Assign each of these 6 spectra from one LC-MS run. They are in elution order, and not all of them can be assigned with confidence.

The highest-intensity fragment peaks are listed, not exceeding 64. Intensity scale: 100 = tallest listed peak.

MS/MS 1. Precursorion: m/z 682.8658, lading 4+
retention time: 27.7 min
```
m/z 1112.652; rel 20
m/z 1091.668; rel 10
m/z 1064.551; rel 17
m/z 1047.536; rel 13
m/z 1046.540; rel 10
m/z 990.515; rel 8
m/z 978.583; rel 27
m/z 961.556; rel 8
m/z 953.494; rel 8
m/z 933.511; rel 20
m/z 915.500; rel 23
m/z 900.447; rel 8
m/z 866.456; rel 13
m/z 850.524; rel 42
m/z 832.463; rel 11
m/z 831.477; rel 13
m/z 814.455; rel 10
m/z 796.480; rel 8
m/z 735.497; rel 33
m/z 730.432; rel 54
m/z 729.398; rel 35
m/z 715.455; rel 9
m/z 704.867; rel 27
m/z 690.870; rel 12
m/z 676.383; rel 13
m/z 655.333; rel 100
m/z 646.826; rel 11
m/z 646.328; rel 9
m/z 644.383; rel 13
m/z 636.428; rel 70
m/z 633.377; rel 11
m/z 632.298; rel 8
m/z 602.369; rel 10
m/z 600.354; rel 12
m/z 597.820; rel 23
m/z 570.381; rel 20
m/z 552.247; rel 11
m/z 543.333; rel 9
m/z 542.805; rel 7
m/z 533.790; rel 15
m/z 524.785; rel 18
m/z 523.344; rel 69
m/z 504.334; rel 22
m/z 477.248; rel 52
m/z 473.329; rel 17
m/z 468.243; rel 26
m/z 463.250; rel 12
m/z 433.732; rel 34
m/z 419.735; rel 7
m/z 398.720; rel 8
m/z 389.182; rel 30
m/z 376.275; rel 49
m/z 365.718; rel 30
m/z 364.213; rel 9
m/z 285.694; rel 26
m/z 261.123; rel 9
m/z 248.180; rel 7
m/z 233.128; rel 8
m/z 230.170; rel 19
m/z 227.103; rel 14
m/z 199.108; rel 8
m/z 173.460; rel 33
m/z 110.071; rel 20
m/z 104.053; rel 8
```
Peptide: [+229.1629]-ELATTSTMPYQYPALTPEQK[+229.1629] at M+1
Assignment confidence: firm
Also possible: none close
Theoretical neutral mass: 2726.4243 Da
Stretches of unproven order: E1-A3, T5-S6, P9-Y12, P13-L15
Fragment ions:
104.053 → imm. M
230.170 → intact tag
365.718 → y(4)^2
376.275 → y(1)
389.182 → internal-PYQ
504.334 → y(2)
543.333 → b(3)
552.247 → internal-PYQY
633.377 → y(3)
644.383 → b(4)
730.432 → y(4)
814.455 → b(6)-H2O
831.477 → y(5)
832.463 → b(6)
915.500 → b(7)-H2O
933.511 → b(7)
1046.540 → b(8)-H2O
1047.536 → b(8)-H2O+i
1064.551 → b(8)
1112.652 → y(8)

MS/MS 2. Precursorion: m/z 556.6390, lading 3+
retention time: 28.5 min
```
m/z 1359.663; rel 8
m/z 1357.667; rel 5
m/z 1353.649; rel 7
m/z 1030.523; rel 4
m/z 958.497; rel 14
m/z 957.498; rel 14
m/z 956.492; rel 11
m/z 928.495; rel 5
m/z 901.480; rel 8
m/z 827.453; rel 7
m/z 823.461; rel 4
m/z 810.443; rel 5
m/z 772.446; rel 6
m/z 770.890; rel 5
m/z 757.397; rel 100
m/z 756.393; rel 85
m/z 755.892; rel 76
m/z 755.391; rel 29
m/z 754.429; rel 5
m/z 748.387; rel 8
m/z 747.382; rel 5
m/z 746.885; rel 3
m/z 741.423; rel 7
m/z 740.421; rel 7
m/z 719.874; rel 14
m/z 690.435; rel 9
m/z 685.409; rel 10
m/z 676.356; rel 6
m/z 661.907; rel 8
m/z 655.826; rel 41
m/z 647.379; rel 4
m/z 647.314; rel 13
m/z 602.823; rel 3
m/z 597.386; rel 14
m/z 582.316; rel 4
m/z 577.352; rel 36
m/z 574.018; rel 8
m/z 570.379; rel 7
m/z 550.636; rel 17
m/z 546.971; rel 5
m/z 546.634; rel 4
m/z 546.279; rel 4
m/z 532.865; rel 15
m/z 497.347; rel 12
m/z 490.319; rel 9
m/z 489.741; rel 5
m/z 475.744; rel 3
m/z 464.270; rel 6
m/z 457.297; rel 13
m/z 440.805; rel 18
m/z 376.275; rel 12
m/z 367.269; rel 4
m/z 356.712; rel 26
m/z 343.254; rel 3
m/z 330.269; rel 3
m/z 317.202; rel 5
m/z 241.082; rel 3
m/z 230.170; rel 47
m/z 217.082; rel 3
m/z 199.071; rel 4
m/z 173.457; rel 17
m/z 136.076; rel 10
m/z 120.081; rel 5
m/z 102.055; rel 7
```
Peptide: [+229.1629]-SFLYSELSNK[+229.1629] and a sodium ion in place of a proton (+21.982 Da), position not fixed by the fragments
Assignment confidence: good
Also possible: none close
Fragment ions:
120.081 → imm. F
136.076 → imm. Y
230.170 → intact tag
317.202 → b(1)
376.275 → y(1)
464.270 → b(2)
490.319 → y(2)
546.279 → y(7)^2
550.636 → parent-H2O^3
577.352 → b(3)
602.823 → y(8)^2
676.356 → y(9)^2
690.435 → y(4)
740.421 → b(4)
827.453 → b(5)
928.495 → y(6)

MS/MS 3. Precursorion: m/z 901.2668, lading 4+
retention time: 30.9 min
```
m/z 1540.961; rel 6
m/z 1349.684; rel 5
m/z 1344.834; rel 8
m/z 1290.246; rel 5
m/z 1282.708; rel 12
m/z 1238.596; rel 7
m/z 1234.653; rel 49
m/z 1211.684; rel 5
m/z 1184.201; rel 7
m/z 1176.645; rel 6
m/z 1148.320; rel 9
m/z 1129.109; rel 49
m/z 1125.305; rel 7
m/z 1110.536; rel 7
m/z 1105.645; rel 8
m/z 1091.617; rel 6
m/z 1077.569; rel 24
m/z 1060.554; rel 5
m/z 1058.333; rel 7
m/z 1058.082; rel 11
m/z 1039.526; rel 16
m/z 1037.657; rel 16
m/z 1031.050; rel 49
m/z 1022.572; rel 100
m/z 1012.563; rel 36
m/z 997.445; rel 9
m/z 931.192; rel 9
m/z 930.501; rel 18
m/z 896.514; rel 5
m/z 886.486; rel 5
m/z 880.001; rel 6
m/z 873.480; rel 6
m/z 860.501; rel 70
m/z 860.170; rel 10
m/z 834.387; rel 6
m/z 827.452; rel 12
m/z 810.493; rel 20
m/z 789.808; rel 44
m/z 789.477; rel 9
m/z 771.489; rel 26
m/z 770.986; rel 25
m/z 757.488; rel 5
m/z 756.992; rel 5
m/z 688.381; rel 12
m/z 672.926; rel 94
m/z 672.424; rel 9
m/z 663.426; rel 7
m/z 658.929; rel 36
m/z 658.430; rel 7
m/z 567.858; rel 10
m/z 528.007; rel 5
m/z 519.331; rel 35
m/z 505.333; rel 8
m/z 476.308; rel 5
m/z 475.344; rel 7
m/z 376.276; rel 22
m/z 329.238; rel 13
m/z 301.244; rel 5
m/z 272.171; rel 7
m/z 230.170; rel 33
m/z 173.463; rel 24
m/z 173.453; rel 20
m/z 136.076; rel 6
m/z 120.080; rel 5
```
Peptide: [+229.1629]-VFGFK[+229.1629]PPIPVPEQK[+229.1629]DPDPDFSTVK[+229.1629] at M+1
Assignment confidence: firm
Also possible: none close
Theoretical neutral mass: 3600.0415 Da
Stretches of unproven order: G3-K5, P7-I8, P9-V10, P11-K14, P16-D17, P18-D19, S21-T22
Fragment ions:
120.080 → imm. F
230.170 → intact tag
301.244 → a(1)
329.238 → b(1)
376.276 → y(1)
475.344 → y(2)
476.308 → b(2)
505.333 → a(3)
519.331 → b(5)^2
567.858 → b(6)^2
663.426 → y(4)
672.926 → b(8)^2
770.986 → b(10)^2
771.489 → b(10)^2+i
789.808 → b(15)^3
810.493 → y(5)
827.452 → internal-PEQK[+229.1629]D
860.501 → b(17)^3
896.514 → parent-H2O^4
931.192 → b(19)^3
1022.572 → y(7)
1031.050 → y(14)^2
1037.657 → b(5)
1091.617 → y(23)^3
1129.109 → y(16)^2
1176.645 → y(17)-H2O^2
1184.201 → b(15)^2
1234.653 → y(9)
1282.708 → y(19)^2
1290.246 → b(17)^2
1344.834 → b(8)
1349.684 → y(10)
1540.961 → b(10)

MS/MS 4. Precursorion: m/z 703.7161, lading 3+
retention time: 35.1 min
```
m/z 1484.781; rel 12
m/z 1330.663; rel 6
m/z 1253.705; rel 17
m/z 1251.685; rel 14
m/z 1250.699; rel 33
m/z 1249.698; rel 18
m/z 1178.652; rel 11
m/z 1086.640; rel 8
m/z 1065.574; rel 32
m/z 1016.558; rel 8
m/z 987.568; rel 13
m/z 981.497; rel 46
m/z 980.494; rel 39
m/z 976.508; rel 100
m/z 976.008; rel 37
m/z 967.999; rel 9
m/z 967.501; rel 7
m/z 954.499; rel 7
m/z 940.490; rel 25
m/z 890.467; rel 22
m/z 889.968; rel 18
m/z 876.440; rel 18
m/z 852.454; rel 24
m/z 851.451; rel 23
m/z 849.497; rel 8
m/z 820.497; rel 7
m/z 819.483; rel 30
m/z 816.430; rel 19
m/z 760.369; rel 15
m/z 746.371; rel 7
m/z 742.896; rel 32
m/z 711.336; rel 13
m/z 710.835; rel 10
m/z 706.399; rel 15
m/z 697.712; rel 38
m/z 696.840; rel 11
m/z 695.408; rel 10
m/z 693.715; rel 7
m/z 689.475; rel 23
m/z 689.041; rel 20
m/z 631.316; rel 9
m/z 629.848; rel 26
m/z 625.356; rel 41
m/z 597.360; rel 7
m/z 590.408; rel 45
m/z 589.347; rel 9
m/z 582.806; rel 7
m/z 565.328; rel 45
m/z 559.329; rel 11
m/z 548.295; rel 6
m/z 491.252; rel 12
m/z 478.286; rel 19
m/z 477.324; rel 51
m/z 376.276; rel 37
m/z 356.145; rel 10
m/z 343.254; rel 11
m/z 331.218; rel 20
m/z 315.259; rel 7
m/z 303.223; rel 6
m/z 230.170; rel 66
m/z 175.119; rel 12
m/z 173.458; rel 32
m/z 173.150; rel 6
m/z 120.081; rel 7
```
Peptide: unidentified

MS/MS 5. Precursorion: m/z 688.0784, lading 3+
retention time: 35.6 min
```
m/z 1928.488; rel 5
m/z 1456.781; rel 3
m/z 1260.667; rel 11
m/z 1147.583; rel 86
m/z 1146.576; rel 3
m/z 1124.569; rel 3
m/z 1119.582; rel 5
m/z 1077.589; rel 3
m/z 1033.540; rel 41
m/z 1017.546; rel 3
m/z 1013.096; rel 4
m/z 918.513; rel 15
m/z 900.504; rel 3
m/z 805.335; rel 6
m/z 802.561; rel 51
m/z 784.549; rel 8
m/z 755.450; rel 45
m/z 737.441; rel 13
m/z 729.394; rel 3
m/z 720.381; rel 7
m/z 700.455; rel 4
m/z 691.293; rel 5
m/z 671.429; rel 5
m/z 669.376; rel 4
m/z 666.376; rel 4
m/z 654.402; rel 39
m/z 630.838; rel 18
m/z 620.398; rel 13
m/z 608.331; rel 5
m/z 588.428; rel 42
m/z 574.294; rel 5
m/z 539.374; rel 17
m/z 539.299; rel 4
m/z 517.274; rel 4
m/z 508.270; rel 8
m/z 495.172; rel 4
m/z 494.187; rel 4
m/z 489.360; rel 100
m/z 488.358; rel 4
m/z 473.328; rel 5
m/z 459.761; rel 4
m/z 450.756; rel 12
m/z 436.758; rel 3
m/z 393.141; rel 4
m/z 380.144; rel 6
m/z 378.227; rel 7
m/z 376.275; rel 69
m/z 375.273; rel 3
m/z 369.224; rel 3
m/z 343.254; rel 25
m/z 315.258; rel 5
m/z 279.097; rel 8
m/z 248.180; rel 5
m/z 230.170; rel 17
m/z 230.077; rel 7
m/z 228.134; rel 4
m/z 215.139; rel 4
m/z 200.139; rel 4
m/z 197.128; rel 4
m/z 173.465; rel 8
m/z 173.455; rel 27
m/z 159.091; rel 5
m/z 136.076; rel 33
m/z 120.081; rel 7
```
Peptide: [+229.1629]-IPVDTYN[+0.9840]NILTVLK[+229.1629]
Assignment confidence: firm
Also possible: none close
Theoretical neutral mass: 2061.2127 Da
Stretches of unproven order: P2-V3, L10-T11
Fragment ions:
136.076 → imm. Y
197.128 → internal-PV
200.139 → internal-NI-CO
215.139 → internal-LT
228.134 → internal-NI
230.077 → internal-N[+0.9840]N
230.170 → intact tag
279.097 → internal-YN[+0.9840]
315.258 → a(1)
343.254 → b(1)
376.275 → y(1)
380.144 → internal-DTY
393.141 → internal-YN[+0.9840]N
489.360 → y(2)
494.187 → internal-TYN[+0.9840]N
495.172 → internal-DTYN[+0.9840]
539.374 → b(3)
588.428 → y(3)
654.402 → b(4)
691.293 → internal-PVDTYN[+0.9840]
737.441 → b(5)-H2O
755.450 → b(5)
784.549 → y(5)-H2O
802.561 → y(5)
900.504 → b(6)-H2O
918.513 → b(6)
1033.540 → b(7)
1119.582 → a(8)
1147.583 → b(8)
1260.667 → b(9)
1456.781 → b(11)-H2O

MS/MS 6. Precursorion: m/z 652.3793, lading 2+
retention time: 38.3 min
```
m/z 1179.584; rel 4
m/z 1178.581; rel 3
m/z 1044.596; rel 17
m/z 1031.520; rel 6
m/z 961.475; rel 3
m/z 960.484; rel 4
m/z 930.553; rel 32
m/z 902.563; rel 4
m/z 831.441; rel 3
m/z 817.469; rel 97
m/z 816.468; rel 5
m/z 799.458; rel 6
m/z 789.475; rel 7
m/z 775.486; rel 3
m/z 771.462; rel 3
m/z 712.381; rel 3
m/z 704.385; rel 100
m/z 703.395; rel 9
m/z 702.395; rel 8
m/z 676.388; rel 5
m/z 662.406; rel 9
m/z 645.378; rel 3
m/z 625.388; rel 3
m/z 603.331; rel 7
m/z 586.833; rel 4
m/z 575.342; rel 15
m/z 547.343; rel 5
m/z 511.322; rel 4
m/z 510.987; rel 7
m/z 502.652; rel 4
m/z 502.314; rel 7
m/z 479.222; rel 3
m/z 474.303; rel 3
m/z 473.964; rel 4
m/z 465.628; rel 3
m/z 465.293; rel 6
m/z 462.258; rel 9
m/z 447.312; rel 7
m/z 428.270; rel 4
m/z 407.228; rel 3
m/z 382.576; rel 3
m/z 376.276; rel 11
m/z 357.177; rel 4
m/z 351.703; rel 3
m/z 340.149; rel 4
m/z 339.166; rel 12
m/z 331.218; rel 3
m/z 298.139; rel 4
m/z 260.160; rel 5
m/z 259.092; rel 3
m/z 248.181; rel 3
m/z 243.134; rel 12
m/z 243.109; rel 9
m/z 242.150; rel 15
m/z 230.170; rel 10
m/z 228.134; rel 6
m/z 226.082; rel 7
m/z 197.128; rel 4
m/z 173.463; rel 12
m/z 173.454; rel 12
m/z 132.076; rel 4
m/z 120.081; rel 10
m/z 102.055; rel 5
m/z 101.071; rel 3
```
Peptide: [+229.1629]-TMLELLNQL
Assignment confidence: tentative
Also possible: [+229.1629]-TMLELINQL (tentative)
Fragment ions, assuming the first:
101.071 → imm. Q
102.055 → imm. E
228.134 → internal-LN
230.170 → intact tag
242.150 → y(2)-H2O
243.109 → internal-NQ
243.134 → y(2)-NH3
260.160 → y(2)
331.218 → b(1)
357.177 → y(3)-NH3
462.258 → b(2)
547.343 → a(3)
575.342 → b(3)
676.388 → a(4)
704.385 → b(4)
712.381 → y(6)-NH3
789.475 → a(5)
799.458 → b(5)-H2O
817.469 → b(5)
902.563 → a(6)
930.553 → b(6)
1044.596 → b(7)

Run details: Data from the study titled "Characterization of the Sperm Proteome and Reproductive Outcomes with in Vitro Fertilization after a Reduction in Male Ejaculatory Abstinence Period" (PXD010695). Species: Homo sapiens. The sample: material: sperm from semen; clinical group: normal. Protease for the digest: trypsin. Instrument used: Orbitrap Fusion. Fragmentation used: HCD.